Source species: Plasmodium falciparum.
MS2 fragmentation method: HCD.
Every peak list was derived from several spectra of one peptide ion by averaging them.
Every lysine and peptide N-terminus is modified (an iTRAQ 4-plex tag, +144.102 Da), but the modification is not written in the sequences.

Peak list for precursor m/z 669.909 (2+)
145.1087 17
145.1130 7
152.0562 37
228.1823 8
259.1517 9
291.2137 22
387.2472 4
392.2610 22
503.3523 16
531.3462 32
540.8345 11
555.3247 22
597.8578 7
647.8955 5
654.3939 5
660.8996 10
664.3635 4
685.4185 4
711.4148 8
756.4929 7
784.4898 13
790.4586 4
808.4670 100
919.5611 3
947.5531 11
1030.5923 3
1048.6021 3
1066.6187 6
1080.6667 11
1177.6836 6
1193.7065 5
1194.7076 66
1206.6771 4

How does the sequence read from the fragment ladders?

For the precursor at m/z 669.909 in charge state 2+, the neutral mass is 1337.803 Da.

From a start of water plus a proton (19.018), the y ions read from the C-terminal end:
y1 291.2137: +272.1959 = K(+144.10)
y2 392.2610: +101.0473 = T
y3 555.3247: +163.0637 = Y
y4 654.3939: +99.0692 = V
y5 711.4148: +57.0209 = G
y6 808.4670: +97.0522 = P
y7 1080.6667: +272.1997 = K(+144.10)
MH+ minus the last y ion: 258.14 = N with the terminal +144.10

The b series goes from the N-terminus, and its starting value is a proton (1.007):
b1 259.1517: +258.1444 = N with the terminal +144.10
b2 531.3462: +272.1945 = K(+144.10)
b4 685.4185: +154.0723 = a gap (could be G + P, in either order)
b5 784.4898: +99.0713 = V
b6 947.5531: +163.0633 = Y
b7 1048.6021: +101.0490 = T
What remains between the final b ion and the whole peptide (MH+, less water)? 272.20 = K(+144.10)

The matching peptide is NKPGVYTK; 1337.803 Da is its calculated mass.

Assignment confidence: very strong
Ions assigned: 145.1087 [intact tag] | 259.1517 [b1] | 291.2137 [y1] | 392.2610 [y2] | 503.3523 [a2] | 531.3462 [b2] | 540.8345 [y7++] | 555.3247 [y3] | 654.3939 [y4] | 660.8996 [prec-H2O++] | 685.4185 [b4] | 711.4148 [y5] | 756.4929 [a5] | 784.4898 [b5] | 790.4586 [y6-H2O] | 808.4670 [y6] | 919.5611 [a6] | 947.5531 [b6] | 1030.5923 [b7-H2O] | 1048.6021 [b7] | 1080.6667 [y7]